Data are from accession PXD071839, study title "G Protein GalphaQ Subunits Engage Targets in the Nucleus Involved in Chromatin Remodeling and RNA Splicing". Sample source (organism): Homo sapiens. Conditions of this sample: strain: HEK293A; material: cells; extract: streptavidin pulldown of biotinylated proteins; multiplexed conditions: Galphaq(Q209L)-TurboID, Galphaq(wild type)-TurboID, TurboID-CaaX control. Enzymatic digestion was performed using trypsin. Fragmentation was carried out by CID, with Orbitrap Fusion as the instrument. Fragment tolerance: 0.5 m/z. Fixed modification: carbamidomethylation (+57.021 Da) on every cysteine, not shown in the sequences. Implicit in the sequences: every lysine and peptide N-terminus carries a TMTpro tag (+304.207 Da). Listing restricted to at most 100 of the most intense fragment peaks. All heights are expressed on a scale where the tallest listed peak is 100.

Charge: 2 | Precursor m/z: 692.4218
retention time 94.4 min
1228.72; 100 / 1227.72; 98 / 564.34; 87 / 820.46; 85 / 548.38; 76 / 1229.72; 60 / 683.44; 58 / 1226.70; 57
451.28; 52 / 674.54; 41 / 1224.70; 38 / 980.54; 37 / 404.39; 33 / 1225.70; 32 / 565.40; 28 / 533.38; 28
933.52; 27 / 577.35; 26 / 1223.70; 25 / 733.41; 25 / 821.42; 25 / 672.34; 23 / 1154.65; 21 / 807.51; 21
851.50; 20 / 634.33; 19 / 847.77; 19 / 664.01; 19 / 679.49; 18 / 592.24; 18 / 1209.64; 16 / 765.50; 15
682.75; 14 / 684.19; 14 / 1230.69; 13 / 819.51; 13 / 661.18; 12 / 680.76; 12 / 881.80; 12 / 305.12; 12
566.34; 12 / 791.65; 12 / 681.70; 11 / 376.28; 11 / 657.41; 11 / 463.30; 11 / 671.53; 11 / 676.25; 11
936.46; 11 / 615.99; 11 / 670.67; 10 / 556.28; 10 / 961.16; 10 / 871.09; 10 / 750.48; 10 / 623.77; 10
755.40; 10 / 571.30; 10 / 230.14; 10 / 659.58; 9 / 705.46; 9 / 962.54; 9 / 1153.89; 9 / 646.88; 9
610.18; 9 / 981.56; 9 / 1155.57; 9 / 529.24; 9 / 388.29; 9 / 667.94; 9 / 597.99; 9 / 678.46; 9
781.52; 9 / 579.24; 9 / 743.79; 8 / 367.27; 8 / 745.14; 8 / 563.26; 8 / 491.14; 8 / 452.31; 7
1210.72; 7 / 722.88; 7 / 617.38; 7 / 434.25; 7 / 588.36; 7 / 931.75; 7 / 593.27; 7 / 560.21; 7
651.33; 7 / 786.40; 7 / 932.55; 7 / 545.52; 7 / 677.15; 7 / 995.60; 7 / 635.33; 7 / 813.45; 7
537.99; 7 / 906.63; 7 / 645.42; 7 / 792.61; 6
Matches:
#1 VETADLK	near certain, 99%
Modified residues: only the fixed ones | Matched intensity: 33% | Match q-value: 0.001 | From protein: Pericentrin (PCNT, O95613) | Location: 1342-1348 | Species: Homo sapiens
Peaks accounted for:
451.28  y1
564.34  y2
679.49  y3
750.48  y4
851.50  y5
980.54  y6
404.39  b1
533.38  b2
634.33  b3
705.46  b4
820.46  b5
933.52  b6
434.25  y1-NH3
733.41  y4-NH3
962.54  y6-H2O
617.38  b3-NH3
376.28  a1
683.44  p-H2O 2+
452.31  y1 isotope
565.40  y2 isotope
635.33  b3 isotope
821.42  b5 isotope
981.56  y6 isotope